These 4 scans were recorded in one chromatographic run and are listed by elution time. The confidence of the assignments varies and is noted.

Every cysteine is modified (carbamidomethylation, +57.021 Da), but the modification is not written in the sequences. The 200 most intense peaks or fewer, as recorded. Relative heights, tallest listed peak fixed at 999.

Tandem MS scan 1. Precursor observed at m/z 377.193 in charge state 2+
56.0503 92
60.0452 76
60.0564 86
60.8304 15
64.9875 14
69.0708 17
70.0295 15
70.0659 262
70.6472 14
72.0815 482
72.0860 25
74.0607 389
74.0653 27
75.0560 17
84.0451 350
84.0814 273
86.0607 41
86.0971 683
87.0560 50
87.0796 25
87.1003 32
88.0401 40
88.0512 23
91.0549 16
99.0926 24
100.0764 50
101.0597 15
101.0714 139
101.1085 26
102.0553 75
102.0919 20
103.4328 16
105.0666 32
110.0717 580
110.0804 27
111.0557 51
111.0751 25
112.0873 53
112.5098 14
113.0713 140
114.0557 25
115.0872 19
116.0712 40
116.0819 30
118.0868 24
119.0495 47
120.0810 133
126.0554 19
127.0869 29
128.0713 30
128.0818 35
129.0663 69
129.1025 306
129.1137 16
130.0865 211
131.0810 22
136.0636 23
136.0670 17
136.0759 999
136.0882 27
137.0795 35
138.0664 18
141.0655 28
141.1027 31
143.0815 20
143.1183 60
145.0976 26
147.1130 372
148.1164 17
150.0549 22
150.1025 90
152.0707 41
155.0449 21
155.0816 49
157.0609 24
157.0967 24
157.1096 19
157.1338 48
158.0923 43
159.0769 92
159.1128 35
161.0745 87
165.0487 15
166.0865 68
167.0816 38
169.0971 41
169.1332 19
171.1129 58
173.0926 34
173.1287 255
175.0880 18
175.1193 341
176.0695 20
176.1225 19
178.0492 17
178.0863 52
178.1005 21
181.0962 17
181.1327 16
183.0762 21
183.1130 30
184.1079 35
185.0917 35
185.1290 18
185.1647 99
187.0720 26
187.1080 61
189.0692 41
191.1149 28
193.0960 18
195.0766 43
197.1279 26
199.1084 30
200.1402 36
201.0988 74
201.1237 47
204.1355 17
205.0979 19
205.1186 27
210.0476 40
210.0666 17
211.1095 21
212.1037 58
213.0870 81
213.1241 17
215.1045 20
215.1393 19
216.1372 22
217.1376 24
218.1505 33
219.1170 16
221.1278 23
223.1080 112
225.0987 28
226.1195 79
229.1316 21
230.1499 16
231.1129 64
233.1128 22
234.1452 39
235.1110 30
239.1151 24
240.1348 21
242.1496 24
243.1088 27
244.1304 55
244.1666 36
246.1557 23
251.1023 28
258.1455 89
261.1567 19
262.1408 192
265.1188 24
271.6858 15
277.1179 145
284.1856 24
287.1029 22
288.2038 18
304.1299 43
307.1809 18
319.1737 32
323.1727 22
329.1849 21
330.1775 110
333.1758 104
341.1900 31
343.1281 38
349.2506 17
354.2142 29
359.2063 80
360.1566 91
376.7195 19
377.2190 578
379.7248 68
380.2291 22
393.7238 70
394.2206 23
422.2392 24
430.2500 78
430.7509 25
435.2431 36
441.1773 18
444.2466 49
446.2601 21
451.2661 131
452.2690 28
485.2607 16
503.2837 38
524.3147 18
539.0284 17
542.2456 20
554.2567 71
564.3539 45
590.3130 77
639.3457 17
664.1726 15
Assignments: y1 (147.1130) | y2 (262.1408) | y3 (333.1758) | y4 (446.2601) | y5 (503.2837) | y6 (590.3130) | b2 (251.1023) | y1-H2O (129.1025) | y1-NH3 (130.0865) | y2-H2O (244.1304) | a2 (223.1080) | SGL-H2O internal (240.1348) | GLA internal (242.1496) | SGL internal (258.1455) | SGLA internal (329.1849) | imm(S) (60.0452) | imm(K-NH3) (84.0814) | imm(L/I) (86.0971) | imm(K) (101.1085) | imm(Y) (136.0759) | imm(L/I) 13C (87.1003) | imm(Y) 13C (137.0795) | y1 13C (148.1164)
Proposed sequence: YSGLAN[Deamidated]K
Reliability: 65%
Lower-ranked matches: YSGLADK, 5%
The evidence is split between these peptides.
Measured neutral mass: 752.371 Da

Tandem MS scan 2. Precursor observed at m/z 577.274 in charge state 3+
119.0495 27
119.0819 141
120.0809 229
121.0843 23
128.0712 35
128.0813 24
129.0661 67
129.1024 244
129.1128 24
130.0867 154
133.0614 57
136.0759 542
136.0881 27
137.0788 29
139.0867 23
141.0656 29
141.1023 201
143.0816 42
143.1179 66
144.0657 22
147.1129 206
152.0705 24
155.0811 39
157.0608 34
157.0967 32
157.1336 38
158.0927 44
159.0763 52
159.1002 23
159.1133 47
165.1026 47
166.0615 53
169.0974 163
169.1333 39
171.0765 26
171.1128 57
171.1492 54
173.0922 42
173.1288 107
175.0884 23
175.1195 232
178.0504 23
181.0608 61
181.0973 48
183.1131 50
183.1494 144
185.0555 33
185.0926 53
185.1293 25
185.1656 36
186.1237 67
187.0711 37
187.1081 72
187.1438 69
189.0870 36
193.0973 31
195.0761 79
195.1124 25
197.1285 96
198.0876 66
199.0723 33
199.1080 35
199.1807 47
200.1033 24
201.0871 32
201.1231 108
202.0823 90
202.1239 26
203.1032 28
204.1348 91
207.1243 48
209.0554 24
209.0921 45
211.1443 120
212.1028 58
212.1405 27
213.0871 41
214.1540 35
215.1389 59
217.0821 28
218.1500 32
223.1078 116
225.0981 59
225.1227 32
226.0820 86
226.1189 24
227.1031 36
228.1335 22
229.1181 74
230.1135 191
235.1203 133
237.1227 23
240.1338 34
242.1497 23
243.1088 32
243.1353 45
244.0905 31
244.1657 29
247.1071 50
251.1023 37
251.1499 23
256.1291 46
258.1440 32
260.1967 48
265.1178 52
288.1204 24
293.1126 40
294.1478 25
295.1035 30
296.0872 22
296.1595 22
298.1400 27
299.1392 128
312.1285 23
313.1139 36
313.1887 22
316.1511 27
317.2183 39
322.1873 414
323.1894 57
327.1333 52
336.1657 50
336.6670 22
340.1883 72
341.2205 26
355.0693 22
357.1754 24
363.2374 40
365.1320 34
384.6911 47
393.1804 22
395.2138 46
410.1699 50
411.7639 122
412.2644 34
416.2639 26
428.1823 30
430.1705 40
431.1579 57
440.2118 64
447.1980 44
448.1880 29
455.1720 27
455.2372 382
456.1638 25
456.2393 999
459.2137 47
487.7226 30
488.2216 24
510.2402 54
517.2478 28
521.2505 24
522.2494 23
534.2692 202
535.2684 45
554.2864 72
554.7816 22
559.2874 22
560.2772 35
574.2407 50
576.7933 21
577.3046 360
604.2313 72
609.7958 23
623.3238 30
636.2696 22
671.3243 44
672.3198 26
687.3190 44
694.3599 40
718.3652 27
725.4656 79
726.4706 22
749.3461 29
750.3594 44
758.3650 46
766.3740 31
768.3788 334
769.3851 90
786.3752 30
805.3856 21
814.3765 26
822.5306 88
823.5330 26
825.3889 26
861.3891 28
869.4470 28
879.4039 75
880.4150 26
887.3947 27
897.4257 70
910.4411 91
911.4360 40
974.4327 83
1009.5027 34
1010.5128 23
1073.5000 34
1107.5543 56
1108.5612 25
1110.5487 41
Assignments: y1 (175.1195) | y2 (322.1873) | y4 (534.2692) | y5 (671.3243) | y5++ (336.1657) | y6 (768.3788) | y6++ (384.6911) | y7 (897.4257) | y9 (1107.5543) | y9++ (554.2864) | b2 (243.1088) | y1-NH3 (158.0927) | y4-NH3 (517.2478) | y6-H2O (750.3594) | y7-H2O (879.4039) | y7-H2O++ (440.2118) | y10-H2O++ (609.7958) | b2-H2O (225.0981) | b2-NH3 (226.0820) | b3-H2O (312.1285) | b3-NH3 (313.1139) | b5-H2O (604.2313) | b7-H2O (814.3765) | EPL internal (340.1883) | PHPD internal (447.1980) | imm(F) (120.0809) | imm(R) (129.1128) | imm(Y) (136.0759) | imm(F) 13C (121.0843) | imm(Y) 13C (137.0788) | y2 13C (323.1894) | y5++ 13C (336.6670) | y4 13C (535.2684) | y6 13C (769.3851) | y7-H2O 13C (880.4150) | y9 13C (1108.5612)
Proposed sequence: QNSYEPLEPHPDFR isolated at M+1
Reliability: 99%
Backbone bonds with an ion: 8 of 13
Measured neutral mass: 1728.800 Da (M+1 peak)

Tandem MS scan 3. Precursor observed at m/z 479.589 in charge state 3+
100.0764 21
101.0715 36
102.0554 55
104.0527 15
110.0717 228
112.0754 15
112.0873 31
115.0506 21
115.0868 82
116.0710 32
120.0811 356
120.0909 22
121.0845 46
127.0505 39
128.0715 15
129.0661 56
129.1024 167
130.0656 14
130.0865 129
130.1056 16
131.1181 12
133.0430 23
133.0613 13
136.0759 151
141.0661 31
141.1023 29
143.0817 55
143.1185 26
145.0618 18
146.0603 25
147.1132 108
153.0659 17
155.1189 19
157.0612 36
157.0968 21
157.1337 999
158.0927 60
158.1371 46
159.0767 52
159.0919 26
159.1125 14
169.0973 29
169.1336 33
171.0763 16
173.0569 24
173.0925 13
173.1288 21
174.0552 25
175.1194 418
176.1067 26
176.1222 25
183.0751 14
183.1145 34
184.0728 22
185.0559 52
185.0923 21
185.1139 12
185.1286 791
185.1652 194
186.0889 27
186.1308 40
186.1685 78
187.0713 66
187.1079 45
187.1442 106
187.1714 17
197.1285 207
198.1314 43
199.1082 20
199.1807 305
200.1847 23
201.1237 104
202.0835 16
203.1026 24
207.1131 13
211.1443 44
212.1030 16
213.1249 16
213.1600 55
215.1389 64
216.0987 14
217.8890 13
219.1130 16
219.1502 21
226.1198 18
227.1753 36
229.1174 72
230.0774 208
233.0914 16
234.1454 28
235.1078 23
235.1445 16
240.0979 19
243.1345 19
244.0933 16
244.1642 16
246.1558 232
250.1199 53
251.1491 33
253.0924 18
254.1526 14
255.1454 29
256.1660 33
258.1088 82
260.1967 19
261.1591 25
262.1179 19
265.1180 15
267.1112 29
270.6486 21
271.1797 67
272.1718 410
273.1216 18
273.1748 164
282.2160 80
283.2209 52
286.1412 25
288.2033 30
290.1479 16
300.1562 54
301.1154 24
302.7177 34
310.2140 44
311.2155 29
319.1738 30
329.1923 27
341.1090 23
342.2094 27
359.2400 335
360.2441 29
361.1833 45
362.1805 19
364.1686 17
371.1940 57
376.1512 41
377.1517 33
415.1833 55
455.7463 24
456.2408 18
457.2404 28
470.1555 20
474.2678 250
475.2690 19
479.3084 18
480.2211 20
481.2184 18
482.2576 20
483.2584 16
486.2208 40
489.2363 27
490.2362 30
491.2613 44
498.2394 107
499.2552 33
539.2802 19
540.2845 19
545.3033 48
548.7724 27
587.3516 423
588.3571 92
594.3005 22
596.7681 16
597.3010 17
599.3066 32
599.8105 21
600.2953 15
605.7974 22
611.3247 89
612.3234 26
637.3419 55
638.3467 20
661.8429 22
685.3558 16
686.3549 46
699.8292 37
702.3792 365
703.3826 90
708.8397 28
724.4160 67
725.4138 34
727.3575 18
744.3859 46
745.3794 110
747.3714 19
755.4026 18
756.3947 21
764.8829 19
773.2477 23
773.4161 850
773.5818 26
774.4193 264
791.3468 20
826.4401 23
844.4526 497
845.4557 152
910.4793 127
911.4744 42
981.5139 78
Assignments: y1 (175.1194) | y2 (246.1558) | y3 (361.1833) | y4 (498.2394) | y5 (611.3247) | y6 (724.4160) | y8 (910.4793) | y8++ (455.7463) | y9 (981.5139) | y9++ (491.2613) | y10++ (548.7724) | y11++ (605.7974) | b2 (227.1753) | b4 (456.2408) | b8 (826.4401) | y1-NH3 (158.0927) | y4-NH3 (481.2184) | y5-NH3 (594.3005) | y9-H2O++ (482.2576) | a2 (199.1807) | imm(E) (102.0554) | imm(H) (110.0717) | imm(R-NH3) (112.0873) | y1 13C (176.1222) | a2 13C (200.1847) | y5 13C (612.3234) | y6 13C (725.4138)
Proposed sequence: LINN[Deamidated]AGELLHDAR
Reliability: 80%
Lower-ranked matches: LIN[Deamidated]NAGELLHDAR, 20%
Localization is not certain.
Measured neutral mass: 1435.745 Da

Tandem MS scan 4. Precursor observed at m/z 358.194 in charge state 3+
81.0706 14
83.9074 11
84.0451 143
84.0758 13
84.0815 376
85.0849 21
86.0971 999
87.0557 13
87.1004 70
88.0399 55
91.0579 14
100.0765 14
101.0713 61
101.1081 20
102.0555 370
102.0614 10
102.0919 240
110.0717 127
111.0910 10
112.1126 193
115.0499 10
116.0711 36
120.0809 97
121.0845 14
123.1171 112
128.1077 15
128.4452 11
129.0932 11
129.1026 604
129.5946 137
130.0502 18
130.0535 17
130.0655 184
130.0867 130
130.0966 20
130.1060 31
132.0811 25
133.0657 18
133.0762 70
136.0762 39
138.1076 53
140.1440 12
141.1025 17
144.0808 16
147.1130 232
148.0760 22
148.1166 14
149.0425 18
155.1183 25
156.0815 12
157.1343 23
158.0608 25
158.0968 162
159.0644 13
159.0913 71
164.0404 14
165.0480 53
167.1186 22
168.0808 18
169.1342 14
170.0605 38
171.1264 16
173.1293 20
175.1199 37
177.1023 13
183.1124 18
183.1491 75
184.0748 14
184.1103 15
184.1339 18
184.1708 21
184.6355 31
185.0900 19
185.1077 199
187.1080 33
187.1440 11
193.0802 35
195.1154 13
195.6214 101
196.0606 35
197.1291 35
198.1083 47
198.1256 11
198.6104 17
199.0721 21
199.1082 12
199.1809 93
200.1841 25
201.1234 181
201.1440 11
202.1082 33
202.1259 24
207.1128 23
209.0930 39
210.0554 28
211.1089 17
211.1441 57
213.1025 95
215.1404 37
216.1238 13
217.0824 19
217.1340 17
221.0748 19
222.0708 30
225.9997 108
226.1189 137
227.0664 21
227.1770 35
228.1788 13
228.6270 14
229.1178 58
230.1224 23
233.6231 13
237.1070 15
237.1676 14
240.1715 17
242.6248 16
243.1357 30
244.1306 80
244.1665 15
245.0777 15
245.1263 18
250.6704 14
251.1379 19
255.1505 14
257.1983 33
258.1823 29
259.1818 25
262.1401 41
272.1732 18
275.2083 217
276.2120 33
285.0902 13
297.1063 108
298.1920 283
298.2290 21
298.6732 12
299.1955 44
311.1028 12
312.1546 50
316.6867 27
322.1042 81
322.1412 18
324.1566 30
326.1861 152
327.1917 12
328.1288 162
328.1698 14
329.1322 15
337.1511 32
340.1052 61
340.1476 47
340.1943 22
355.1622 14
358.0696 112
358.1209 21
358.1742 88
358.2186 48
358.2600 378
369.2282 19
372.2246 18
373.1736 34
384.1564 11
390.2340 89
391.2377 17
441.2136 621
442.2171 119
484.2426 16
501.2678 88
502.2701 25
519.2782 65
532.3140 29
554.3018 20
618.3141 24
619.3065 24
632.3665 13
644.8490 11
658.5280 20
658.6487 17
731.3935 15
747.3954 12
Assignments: y1 (147.1130) | y2 (275.2083) | y2++ (138.1076) | y3 (390.2340) | y3++ (195.6214) | y4 (519.2782) | y5 (632.3665) | y5++ (316.6867) | y6 (747.3954) | b2 (326.1861) | b3 (441.2136) | b4 (554.3018) | y1-H2O (129.1026) | y1-NH3 (130.0867) | y2-H2O (257.1983) | y2-NH3 (258.1823) | y2-NH3++ (129.5946) | y3-H2O (372.2246) | y3-NH3++ (187.1080) | y4-H2O (501.2678) | y4-H2O++ (251.1379) | a1 (112.1126) | a2 (298.1920) | EDK-H2O internal (355.1622) | EDK internal (373.1736) | imm(E-H2O) (84.0451) | imm(K-NH3) (84.0815) | imm(L/I) (86.0971) | imm(D) (88.0399) | imm(K) (101.1081) | imm(E) (102.0555) | imm(W) (159.0913) | imm(K-NH3) 13C (85.0849) | imm(L/I) 13C (87.1004) | y1 13C (148.1166) | y2 13C (276.2120) | a2 13C (299.1955) | b2 13C (327.1917) | y3 13C (391.2377) | b3 13C (442.2171) | y4-H2O 13C (502.2701)
Proposed sequence: [Delta:H(2)C(2)]-IWDLEDKK
Reliability: 80%
Lower-ranked matches: [Delta:H(2)C(2)]-LWDLEDKK, 10%
These differ only by I and L, which have the same mass.
Measured neutral mass: 1071.560 Da

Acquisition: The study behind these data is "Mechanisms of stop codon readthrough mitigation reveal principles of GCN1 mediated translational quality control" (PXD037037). Species in the dataset: Caenorhabditis elegans and Homo sapiens. Digested with trypsin. The mass spectrometer used was Q Exactive HF, with HCD as the fragmentation method.